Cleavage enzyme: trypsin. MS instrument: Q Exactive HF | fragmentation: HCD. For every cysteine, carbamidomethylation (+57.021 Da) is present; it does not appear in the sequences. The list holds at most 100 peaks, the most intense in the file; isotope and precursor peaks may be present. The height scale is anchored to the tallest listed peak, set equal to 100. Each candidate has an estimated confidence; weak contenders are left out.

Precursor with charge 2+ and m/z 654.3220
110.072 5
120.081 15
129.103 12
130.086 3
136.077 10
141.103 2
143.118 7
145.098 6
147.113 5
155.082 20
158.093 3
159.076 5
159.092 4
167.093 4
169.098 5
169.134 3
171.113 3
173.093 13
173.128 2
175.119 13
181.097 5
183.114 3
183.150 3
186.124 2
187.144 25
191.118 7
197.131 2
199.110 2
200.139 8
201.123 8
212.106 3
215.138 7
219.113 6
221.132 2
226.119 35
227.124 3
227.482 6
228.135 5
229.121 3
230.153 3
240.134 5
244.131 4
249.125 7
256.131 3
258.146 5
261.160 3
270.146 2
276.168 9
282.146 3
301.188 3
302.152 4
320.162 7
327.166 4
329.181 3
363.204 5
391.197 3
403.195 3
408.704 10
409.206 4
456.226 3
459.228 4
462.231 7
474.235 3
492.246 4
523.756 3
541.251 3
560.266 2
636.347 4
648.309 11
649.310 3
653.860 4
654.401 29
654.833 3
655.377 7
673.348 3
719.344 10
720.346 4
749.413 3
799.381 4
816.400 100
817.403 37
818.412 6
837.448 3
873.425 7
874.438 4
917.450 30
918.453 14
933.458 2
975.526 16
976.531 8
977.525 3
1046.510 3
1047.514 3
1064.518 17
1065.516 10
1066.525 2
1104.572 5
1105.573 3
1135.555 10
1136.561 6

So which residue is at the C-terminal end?
R = arginine.

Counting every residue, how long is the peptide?
The peptide has 12 residues.

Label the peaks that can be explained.
y1 +R 175.12
y2 +T 276.17
y4 +GE 462.23
y5 +W 648.31
y6 +A 719.34
y7 +P 816.40
y7²⁺ 408.70
y8 +T 917.45
y8²⁺ 459.23
y9 +F 1064.52
y10 +A 1135.56
b2 +AT 173.09
b3 +A 244.13
b4 +F 391.20
b5 +T 492.25
y1-NH3 158.09
y7-NH3 799.38
y9-H2O 1046.51
y9-H2O²⁺ 523.76
b2-H2O 155.08
b3-H2O 226.12
b5-H2O 474.24
a2 145.10
a4 363.20
internal PA-CO 141.10
internal PA 169.10
internal TP-CO 171.11
internal TP-H2O 181.10
internal AF-CO 191.12
internal TP 199.11
internal AF 219.11
internal FT 249.13
internal TPA 270.15
internal TAF-H2O 302.15
internal TAF 320.16
internal TPAW 456.23
F immonium 120.08
W immonium 159.09
b3-H2O+i 227.12
y7²⁺+i 409.21
y5+i 649.31
y6+i 720.35
y7+i 817.40
y7+2i 818.41
y8+i 918.45
y9-H2O+i 1047.51
y9+i 1065.52
y9+2i 1066.53
y10+i 1136.56

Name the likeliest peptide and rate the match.
ATAFTPAWGETR (confident)

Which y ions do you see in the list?
y1, y2, y4, y5, y6, y7, y8, y9 and y10.

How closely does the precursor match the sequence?
The computed m/z is 654.3226; the error is therefore -0.9 ppm.

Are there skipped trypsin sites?
None were missed.

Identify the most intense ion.
m/z 816.400 represents y7, namely the last 7 residues (PAWGETR), charge 1+.